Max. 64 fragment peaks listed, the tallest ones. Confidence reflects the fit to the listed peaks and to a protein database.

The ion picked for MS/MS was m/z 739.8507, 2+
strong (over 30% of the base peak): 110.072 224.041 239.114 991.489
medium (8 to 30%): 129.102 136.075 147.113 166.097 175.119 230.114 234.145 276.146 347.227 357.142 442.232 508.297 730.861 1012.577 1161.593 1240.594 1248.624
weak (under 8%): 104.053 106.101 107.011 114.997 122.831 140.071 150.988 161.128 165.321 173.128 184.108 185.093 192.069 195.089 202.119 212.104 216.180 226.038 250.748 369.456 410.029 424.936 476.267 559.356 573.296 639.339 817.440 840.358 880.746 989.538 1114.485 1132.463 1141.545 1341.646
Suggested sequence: HTVEQNMYQ(+0.98)LSK
Confidence: very high, 98%
Modified residues: deamidation on Q9
Chemical formula: C63H99N17O22S
Precursor error: -0.2 ppm
Explained intensity: 44%
Backbone bonds with an ion: 7 of 11
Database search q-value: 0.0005
Organism: Bacillus subtilis
Precursor neutral mass: 1477.687 Da
Fragment annotation: 104.053 is imm. M, 110.072 is imm. H, 129.102 is y1-H2O+, 136.075 is imm. Y, 147.113 is y1+, 234.145 is y2+, 239.114 is b2+, 347.227 is y3+, 476.267 is y4+, 639.339 is y5+, 840.358 is b7+, 1132.463 is b9+, 1240.594 is y10+, 1341.646 is y11+

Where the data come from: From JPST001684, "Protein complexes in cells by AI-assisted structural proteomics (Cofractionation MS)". The sample material stems from Bacillus subtilis subsp. subtilis str. 168. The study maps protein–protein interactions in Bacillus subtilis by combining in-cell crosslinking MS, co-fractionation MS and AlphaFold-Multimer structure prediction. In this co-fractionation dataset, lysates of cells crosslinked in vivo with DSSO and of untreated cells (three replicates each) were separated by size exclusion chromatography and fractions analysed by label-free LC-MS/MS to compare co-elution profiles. Sample conditions: strain: 168. Protease for the digest: trypsin. Which instrument? Q Exactive.